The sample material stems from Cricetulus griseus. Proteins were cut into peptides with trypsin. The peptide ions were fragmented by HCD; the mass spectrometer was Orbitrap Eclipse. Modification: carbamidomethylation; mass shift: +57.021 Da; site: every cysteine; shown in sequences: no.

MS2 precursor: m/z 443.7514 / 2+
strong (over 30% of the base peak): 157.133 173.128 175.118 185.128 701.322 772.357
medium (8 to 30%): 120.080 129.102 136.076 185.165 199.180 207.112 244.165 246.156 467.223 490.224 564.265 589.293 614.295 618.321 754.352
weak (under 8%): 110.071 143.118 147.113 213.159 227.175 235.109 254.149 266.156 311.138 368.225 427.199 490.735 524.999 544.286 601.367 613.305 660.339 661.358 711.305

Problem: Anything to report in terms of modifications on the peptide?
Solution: No.

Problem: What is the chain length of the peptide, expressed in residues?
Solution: It has 8 residues.

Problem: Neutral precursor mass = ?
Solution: In daltons, 885.488, from (m/z − 1.00728) × 2.

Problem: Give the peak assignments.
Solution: 175.118 [y1+] | 246.156 [y2+] | 490.224 [y4+] | 589.293 [y5+] | 185.128 [b2+] | 157.133 [a2+]

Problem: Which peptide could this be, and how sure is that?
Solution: {"ALLVEDAR": 0.98}

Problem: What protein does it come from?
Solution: FAST kinase domain-containing protein 4 (Tbrg4, G3HMC7), residues 117 to 124.